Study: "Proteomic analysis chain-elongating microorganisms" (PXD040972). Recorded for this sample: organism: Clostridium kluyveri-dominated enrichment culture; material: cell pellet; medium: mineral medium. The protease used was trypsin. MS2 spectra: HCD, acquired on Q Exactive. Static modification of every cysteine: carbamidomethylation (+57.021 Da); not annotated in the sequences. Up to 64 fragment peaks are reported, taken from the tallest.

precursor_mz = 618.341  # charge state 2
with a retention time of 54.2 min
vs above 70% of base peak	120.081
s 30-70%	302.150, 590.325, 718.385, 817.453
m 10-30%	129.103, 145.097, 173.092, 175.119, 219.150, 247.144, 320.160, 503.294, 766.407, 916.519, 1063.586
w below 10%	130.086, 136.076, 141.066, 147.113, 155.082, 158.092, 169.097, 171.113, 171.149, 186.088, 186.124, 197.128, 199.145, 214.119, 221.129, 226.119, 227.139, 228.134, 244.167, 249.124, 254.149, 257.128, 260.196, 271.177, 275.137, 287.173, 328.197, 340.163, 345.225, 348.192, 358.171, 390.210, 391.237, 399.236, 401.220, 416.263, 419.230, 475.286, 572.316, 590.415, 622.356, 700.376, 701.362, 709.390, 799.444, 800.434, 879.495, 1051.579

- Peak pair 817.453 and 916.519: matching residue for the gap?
  Difference 99.066, in line with valine (V) (residue mass 99.068).

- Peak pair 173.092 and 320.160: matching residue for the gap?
  Between the peaks lies a gap of 147.068, matching phenylalanine (F), for which the residue mass is 147.068.

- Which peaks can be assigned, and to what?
    120.081 immonium F
  817.453 y(8)
  302.150 b(3)-H2O
  718.385 y(7)
  590.325 y(6)
  916.519 y(9)
  219.150 int. FV-CO
  145.097 a(2)
  320.160 b(3)
  173.092 b(2)
  247.144 int. FV
  1063.586 y(10)
  175.119 y(1)
  503.294 y(5)
  419.230 b(4)
  391.237 a(4)
  701.362 y(7)-NH3
  155.082 b(2)-H2O
  249.124 int. TF
  345.225 y(3)
  700.376 y(7)-H2O
  228.134 int. VQ
  416.263 y(4)
  158.092 y(1)-NH3
  348.192 int. TFV
  401.220 b(4)-H2O
  221.129 int. TF-CO
  328.197 y(3)-NH3
  799.444 y(8)-H2O
  171.149 int. VV-CO
  800.434 y(8)-NH3
  271.177 y(2)-NH3
  199.145 int. VV
  171.113 int. GL
  572.316 y(6)-H2O
  399.236 y(4)-NH3

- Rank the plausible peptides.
  ATFVVQSSAGLR - almost certain

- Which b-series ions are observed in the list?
  b2, b3 and b4.

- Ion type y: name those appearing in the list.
  y1, y3, y4, y5, y6, y7, y8, y9 and y10.

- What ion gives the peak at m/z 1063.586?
  Identity of m/z 1063.586: y(10) - the last 10 residues (FVVQSSAGLR), charge 1+.

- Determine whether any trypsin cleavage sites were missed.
  There are none.